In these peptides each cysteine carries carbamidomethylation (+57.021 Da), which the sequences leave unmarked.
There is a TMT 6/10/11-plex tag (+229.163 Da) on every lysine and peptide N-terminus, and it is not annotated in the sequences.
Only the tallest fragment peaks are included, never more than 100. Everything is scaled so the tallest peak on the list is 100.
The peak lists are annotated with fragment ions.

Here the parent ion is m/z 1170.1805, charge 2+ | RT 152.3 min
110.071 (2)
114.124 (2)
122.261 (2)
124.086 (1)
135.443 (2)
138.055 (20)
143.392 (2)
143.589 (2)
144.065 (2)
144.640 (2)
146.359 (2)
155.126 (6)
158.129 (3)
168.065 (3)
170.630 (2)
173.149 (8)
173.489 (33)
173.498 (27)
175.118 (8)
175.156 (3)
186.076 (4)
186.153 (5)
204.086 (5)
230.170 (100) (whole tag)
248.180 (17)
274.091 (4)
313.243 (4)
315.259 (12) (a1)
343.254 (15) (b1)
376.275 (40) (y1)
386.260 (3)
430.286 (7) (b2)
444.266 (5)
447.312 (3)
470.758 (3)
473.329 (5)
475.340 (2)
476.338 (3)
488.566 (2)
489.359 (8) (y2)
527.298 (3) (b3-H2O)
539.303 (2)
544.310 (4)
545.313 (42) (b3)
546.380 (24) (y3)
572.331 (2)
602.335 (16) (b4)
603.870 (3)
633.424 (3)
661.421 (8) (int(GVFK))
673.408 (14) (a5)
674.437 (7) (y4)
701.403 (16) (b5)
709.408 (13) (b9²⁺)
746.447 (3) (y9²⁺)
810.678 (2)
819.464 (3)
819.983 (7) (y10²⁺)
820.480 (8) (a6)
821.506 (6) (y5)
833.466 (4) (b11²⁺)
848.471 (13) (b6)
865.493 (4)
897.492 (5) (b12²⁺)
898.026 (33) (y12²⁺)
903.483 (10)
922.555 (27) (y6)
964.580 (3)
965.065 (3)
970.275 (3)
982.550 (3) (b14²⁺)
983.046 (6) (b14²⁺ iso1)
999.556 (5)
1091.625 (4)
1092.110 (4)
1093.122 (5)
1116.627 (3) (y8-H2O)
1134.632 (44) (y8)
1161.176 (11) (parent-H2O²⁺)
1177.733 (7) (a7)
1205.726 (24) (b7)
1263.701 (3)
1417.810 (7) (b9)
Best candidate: LSDGVFKPDTFQGLK
Certainty: 0.99
PTMs: only the fixed ones
Error: -1.7 ppm
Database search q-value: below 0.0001
Organism: Sus scrofa
Precursor neutral mass: 2338.346 Da
Order taken from the database: P8-D9

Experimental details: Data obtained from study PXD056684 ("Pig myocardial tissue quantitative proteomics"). The sample material stems from Sus scrofa domesticus. The sample: strain: Large White; material: myocardial tissue. The protease used was trypsin. MS2 spectra: HCD, acquired on Orbitrap Fusion.